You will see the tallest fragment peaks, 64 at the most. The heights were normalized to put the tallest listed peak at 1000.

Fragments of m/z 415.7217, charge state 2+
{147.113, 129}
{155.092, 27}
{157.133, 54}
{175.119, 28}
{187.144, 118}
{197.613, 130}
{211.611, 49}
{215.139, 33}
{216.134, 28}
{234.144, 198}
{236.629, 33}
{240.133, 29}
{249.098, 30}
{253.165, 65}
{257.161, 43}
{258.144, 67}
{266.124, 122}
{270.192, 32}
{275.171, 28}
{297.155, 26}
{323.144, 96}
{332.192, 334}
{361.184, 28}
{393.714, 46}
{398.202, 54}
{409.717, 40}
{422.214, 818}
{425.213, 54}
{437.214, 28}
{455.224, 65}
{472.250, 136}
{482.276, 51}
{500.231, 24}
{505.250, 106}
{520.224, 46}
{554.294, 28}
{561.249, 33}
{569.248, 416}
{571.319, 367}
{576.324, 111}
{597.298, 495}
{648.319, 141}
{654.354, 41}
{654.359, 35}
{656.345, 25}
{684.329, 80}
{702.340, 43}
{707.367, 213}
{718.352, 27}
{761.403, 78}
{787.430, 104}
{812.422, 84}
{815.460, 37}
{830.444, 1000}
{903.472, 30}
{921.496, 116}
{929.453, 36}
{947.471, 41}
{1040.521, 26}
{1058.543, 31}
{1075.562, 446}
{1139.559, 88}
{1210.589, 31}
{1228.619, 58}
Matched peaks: 597.298 = b5, 234.144 = y2, 147.113 = y1, 684.329 = b6, 253.165 = b2-NH3, 482.276 = b4, 561.249 = y5, 270.192 = b2, 216.134 = y2-H2O
Call: LRPDDSK - highly likely, 90%
Modified residues: none
Calculated mass: 829.4294 Da
Cleavages seen: 4 of 6
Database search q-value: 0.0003
Source protein: Integrin beta-3 (ITGB3, P05106)
Location: 118-124
Taxon: Homo sapiens

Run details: The sample originates from Homo sapiens. Sample conditions: material: kidney glomeruli (laser-microdissected, FFPE biopsy); clinical group: membranous nephropathy. The digestion used trypsin. The experiment used Q Exactive as its mass spectrometer.